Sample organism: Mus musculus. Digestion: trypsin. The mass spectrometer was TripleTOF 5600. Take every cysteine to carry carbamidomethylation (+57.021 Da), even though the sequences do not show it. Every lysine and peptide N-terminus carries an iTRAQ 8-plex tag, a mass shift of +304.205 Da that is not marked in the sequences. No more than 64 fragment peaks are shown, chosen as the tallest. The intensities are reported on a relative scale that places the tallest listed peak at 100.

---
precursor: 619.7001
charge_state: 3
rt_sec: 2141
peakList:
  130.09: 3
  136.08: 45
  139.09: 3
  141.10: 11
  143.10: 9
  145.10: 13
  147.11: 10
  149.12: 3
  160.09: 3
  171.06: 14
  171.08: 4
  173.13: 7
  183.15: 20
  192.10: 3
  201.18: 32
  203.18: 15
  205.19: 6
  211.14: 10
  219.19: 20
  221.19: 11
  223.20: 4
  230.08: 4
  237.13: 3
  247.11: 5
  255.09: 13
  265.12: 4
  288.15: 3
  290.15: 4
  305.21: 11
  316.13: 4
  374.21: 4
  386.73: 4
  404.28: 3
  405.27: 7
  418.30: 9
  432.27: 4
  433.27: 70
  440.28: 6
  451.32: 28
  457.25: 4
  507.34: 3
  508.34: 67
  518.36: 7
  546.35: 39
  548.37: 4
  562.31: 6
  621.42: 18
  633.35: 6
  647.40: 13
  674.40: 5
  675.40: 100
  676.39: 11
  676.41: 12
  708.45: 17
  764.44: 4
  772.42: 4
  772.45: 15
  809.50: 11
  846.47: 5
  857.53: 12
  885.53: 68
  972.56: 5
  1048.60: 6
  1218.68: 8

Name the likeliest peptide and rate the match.
1. QLEPIYTSLGK (confidence 99%)

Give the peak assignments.
675.40 = b(3), 433.27 = b(1), 885.53 = b(5), 508.34 = y(2), 136.08 = immonium Y, 546.35 = b(2), 451.32 = y(1), 183.15 = int. PI-CO, 621.42 = y(3), 708.45 = y(4), 772.45 = b(4), 647.40 = a(3), 857.53 = a(5), 305.21 = intact tag, 809.50 = y(5), 211.14 = int. PI, 1218.68 = b(8)-H2O, 518.36 = a(2), 405.27 = a(1), 1048.60 = b(6), 247.11 = int. YT-H2O, 972.56 = y(6), 265.12 = int. YT

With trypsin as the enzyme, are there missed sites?
There are none.

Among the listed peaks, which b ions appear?
b1, b2, b3, b4, b5 and b6.

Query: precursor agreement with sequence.
The m/z calculates to 619.7029, so the error is -4.5 ppm.

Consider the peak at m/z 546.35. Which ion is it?
Peak m/z 546.35 -> b(2): the first 2 residues (QL), charge 1+.